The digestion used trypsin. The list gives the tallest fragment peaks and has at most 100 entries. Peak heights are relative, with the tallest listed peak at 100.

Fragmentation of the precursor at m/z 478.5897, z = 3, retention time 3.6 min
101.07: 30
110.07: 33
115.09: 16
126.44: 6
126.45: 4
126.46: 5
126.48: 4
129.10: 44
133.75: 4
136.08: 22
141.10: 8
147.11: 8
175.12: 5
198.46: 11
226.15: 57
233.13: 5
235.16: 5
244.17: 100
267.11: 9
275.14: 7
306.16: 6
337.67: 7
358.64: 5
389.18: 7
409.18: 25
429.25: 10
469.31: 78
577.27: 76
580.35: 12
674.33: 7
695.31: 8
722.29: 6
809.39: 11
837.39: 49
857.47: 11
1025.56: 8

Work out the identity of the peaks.
y2 244.17 | y4 469.31 | b6 577.27 | y2-H2O 226.15 | b8 837.39 | y1-H2O 129.10 | H immonium 110.07 | Q immonium 101.07 | b4 409.18 | Y immonium 136.08 | a2 115.09 | y5-NH3 580.35 | a8 809.39 | y7^2+ 429.25 | EH internal 267.11 | y1 147.11 | b7^2+ 337.67 | b7 674.33 | PYQ internal 389.18 | HPA internal 306.16 | y4^2+ 235.16

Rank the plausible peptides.
AAEHPAPYQPKPK
How sure: high, 99%

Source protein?
Plasma membrane ATPase (SMACR_02399, A0A8S8ZI81), residues 25 to 37.

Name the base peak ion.
The ion y2 gives the peak at m/z 244.17; it corresponds to the last 2 residues (PK), charge 1+.